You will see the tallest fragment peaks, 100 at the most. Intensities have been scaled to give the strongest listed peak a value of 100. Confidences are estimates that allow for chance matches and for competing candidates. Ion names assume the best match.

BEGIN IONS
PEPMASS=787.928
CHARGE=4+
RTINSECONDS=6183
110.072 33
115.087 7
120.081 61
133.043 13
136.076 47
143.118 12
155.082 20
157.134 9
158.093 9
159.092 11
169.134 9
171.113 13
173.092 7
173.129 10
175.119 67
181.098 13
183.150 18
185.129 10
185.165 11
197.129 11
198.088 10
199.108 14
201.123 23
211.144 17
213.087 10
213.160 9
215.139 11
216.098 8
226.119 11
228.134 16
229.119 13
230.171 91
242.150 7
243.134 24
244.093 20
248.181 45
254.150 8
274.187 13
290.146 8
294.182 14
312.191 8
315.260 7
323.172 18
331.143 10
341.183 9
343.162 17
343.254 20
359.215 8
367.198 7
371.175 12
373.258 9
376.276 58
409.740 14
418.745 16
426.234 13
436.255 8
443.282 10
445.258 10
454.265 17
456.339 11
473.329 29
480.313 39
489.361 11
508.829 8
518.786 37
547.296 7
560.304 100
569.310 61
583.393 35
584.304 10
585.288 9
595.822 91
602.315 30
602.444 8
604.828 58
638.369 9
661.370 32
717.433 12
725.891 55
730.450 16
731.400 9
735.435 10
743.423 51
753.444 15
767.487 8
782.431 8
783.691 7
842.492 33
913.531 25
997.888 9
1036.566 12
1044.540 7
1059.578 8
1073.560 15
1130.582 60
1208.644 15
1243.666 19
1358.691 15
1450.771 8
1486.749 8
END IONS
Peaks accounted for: 110.072 immonium H; 133.043 immonium C(cam); 143.118 internal-IG-CO; 155.082 internal-AT-H2O; 157.134 internal-AL-CO; 158.093 y1-NH3; 171.113 internal-IG; 173.092 internal-AT; 175.119 y1; 183.150 internal-PI-CO; 185.129 internal-AL; 185.165 internal-IV-CO; 201.123 internal-DI-CO; 211.144 internal-PI; 213.160 internal-IV; 215.139 internal-LE-CO; 216.098 internal-QD-CO; 228.134 internal-VQ; 229.119 internal-DI; 230.171 intact tag; 243.134 internal-LE; 244.093 internal-QD; 274.187 y2; 315.260 a1; 331.143 internal-IGC(cam); 343.162 internal-VQD; 343.254 b1; 359.215 b5-H2O(2+); 371.175 internal-C(cam)PI; 373.258 y3; 409.740 b6-H2O(2+); 418.745 b6(2+); 445.258 b7-H2O(2+); 454.265 b7(2+); 480.313 b2; 518.786 b8(2+); 560.304 b9-H2O(2+); 569.310 b9(2+); 583.393 y5; 595.822 b10-H2O(2+); 604.828 b10(2+); 661.370 b11(2+); 725.891 b12(2+); 735.435 b5; 743.423 y6; 782.431 b13(2+); 842.492 y7; 913.531 y8; 1036.566 b8; 1073.560 y9; 1130.582 y10; 1208.644 b10; 1243.666 y11; 1358.691 y12; 1450.771 b12; 1486.749 y13
Candidates:
1. (tmt)-LHPSATAETALEIVQDIGC(cam)AVC(cam)PIVVR [high]
Molecular formula: C134[13C]4H231N36[15N]O42S2
Theoretical neutral mass: 3147.6623 Da
Matched intensity: 68%
Backbone bonds with an ion: 23 of 26
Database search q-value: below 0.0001
Neutral mass: 3147.683 Da
Order taken from the database: P3-A5, P23-I24

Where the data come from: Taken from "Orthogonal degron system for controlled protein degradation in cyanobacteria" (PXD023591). Sample organism: Synechococcus elongatus PCC 7942 = FACHB-805. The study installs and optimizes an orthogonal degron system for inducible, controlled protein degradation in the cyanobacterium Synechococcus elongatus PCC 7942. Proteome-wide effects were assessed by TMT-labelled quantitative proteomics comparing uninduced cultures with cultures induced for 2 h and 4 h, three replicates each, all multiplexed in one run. Experimental condition: strain: PCC 7942; method: TMT labelling, nanoLC-MS/MS Q Exactive HF-X, HCD DDA; mixed conditions: uninduced, 2 h induced, 4 h induced degron system (3 replicates each). The protease here was trypsin.